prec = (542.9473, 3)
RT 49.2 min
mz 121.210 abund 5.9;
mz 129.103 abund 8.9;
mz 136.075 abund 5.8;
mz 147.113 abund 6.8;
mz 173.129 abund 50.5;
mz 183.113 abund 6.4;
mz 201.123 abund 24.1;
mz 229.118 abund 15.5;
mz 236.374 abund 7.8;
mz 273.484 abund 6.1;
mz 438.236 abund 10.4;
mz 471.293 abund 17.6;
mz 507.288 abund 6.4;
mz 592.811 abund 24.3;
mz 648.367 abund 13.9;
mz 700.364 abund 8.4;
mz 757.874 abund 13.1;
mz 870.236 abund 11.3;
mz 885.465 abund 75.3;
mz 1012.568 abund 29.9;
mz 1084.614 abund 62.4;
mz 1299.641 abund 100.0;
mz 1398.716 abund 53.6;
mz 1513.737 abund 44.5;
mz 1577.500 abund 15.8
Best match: IDVN[Deamidated]GDARHPLYQK
Reliability: secure, 98%
Not ruled out: none
Formula: C71H111N21O23 | Calculated mass: 1625.8162 Da | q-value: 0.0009 | Stretches of unproven order: G5-D6, A7-H9, P10-L11, Y12-Q13
Annotated peaks:
mz 121.210 abund 5.9 ?;
mz 129.103 abund 8.9 y1-18;
mz 136.075 abund 5.8 Y immonium;
mz 147.113 abund 6.8 y1;
mz 173.129 abund 50.5 ?;
mz 183.113 abund 6.4 ?;
mz 201.123 abund 24.1 a2;
mz 229.118 abund 15.5 b2;
mz 236.374 abund 7.8 ?;
mz 273.484 abund 6.1 ?;
mz 438.236 abund 10.4 y3;
mz 471.293 abund 17.6 ?;
mz 507.288 abund 6.4 ?;
mz 592.811 abund 24.3 y10^2;
mz 648.367 abund 13.9 y5;
mz 700.364 abund 8.4 ?;
mz 757.874 abund 13.1 ?;
mz 870.236 abund 11.3 ?;
mz 885.465 abund 75.3 ?;
mz 1012.568 abund 29.9 y8;
mz 1084.614 abund 62.4 ?;
mz 1299.641 abund 100.0 y11;
mz 1398.716 abund 53.6 y12;
mz 1513.737 abund 44.5 y13;
mz 1577.500 abund 15.8 ?

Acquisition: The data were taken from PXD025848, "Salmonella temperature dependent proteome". Species of origin: Salmonella enterica subsp. enterica serovar Typhimurium str. 14028S. Sample conditions: strain: 14028s (NCTC 12023); genotype: wild type; material: whole cell lysate; treatment: growth temperature 20 °C; medium: LB medium. The proteins were cleaved with trypsin. Mass spectrometer used: Q Exactive.